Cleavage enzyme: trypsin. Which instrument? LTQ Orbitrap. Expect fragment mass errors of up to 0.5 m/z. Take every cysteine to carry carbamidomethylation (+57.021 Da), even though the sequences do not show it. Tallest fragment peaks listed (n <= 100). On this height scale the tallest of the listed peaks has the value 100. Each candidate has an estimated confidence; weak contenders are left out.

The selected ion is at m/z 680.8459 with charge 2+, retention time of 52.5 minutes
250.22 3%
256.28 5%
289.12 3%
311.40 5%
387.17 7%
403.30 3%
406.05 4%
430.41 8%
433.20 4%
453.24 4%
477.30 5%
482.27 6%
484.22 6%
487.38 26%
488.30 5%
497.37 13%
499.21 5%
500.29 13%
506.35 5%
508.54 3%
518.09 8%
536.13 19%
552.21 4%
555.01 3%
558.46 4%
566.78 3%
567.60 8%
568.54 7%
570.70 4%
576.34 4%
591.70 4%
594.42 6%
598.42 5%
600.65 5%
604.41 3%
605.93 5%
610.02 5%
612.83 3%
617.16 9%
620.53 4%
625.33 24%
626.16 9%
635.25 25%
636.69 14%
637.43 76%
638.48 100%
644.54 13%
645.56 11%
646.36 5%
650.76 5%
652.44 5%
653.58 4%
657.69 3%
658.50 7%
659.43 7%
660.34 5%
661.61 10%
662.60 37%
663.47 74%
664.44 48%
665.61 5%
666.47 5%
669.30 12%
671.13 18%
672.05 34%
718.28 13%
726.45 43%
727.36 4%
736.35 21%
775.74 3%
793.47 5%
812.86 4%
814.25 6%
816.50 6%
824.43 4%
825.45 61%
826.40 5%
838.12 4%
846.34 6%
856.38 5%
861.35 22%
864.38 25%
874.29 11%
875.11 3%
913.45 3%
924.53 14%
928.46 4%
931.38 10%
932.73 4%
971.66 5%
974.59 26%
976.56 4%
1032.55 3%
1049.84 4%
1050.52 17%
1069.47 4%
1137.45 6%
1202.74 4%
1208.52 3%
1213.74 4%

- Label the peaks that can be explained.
  497.37 = y4+, 625.33 = y6+ +GA, 726.45 = y7+ +T, 825.45 = y8+ +V, 924.53 = y9+ +V, 637.43 = y12++ +ADY, 536.13 = b5+, 635.25 = b6+ +V, 736.35 = b7+ +T, 793.47 = b8+ +G, 864.38 = b9+ +A, 1050.52 = b10+ +W, 1137.45 = b11+ +S, 1208.52 = b12+ +A, 718.28 = b7-H2O+, 846.34 = b9-H2O+, 1032.55 = b10-H2O+, 672.05 = prec-H2O++, 626.16 = y6+ M+1, 727.36 = y7+ M+1, 826.40 = y8+ M+1

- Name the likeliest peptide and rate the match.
  1) SADYVVTGAWSAK[Label:13C(6)] | confident, 99%

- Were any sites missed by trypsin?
  The peptide contains none.